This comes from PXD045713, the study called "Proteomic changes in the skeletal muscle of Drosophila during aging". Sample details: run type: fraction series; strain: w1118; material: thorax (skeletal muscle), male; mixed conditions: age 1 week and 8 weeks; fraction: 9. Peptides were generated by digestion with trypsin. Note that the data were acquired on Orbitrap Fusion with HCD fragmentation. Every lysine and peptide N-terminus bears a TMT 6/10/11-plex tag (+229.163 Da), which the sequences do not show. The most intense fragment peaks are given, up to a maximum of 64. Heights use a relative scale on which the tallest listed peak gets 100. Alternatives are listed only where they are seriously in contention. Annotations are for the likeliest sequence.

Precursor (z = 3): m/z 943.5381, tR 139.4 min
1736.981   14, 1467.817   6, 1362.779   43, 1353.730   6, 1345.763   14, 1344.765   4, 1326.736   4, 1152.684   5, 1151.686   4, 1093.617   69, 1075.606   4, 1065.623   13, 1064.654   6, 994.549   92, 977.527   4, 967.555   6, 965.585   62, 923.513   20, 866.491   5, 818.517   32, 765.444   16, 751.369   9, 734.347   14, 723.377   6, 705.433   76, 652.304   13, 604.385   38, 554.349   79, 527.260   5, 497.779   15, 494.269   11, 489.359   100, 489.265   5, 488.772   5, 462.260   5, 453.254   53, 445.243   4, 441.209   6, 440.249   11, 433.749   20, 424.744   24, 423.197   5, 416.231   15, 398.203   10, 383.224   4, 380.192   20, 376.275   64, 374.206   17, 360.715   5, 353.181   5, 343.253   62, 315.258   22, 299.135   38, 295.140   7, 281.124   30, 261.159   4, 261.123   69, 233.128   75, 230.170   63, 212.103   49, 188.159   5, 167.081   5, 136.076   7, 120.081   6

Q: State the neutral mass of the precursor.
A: Using (m/z − 1.00728) × 3, the mass is 2827.592 Da.

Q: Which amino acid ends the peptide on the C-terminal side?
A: Lysine (K).

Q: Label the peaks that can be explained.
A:
- imm. F, 120.081
- imm. Y, 136.076
- internal PN, 212.103
- tag ion, 230.170
- internal PY-CO, 233.128
- internal PY, 261.123
- internal FL, 261.159
- internal PNS-H2O, 281.124
- internal PNS, 299.135
- a1, 315.258
- b1, 343.253
- internal PYL, 374.206
- y1, 376.275
- internal PNSV, 398.203
- internal PNPN, 423.197
- internal PNTGA, 441.209
- y2, 489.359
- b3, 554.349
- y3, 604.385
- y4, 705.433
- b5, 765.444
- y5, 818.517
- b6, 866.491
- b7, 923.513
- y6, 965.585
- b8-NH3, 977.527
- b8, 994.549
- y7, 1064.654
- a9, 1065.623
- b9-H2O, 1075.606
- b9, 1093.617
- y8, 1151.686
- y8 13C, 1152.684
- y10-H2O, 1344.765
- y10-NH3, 1345.763
- b11, 1353.730
- y10, 1362.779

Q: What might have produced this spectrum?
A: IPNPNTGAVPYLPNSVFLTDLK (confidence 99%)

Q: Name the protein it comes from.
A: Chaoptin (chp, P12024), residues 1186 to 1207 (not unique: other genes encoding it, 1).

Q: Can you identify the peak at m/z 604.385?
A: m/z 604.385: y3, the last 3 residues (DLK), charge 1+.

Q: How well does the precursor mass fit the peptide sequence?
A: m/z calculated: 943.5369. Resulting error: +1.2 ppm.